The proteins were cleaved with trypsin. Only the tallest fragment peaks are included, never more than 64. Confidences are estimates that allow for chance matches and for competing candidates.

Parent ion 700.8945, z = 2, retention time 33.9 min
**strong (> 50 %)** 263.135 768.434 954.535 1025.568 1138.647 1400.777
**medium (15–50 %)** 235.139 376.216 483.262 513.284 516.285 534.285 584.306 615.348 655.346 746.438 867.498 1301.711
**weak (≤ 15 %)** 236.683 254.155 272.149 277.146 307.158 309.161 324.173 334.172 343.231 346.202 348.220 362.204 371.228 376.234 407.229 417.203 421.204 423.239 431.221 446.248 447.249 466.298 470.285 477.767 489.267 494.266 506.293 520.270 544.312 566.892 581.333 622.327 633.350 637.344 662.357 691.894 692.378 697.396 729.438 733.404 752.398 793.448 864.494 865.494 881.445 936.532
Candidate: VYLASVLATHAQK, probability 99%
Modified residues: none
Elemental formula: C64H105N17O18
Theoretical neutral mass: 1399.7823 Da
Share of listed intensity explained: 81%
Precursor neutral mass: 1399.774 Da
Fragment ions:
a2: 235.14
b2: 263.14
y3: 346.20
a3: 348.22
int LASV: 371.23
b3: 376.22
b4: 447.25
y9^2+: 477.77
y4: 483.26
a5: 506.29
y10^2+: 513.28
b5-H2O: 516.29
b5: 534.29
y5: 584.31
b6-H2O: 615.35
b6: 633.35
y6-H2O: 637.34
y6: 655.35
precursor-H2O^2+: 691.89
precursor-NH3^2+: 692.38
b7: 746.44
y7: 768.43
y8: 867.50
y9: 954.54
y10: 1025.57
y11: 1138.65
y12: 1301.71
precursor: 1400.78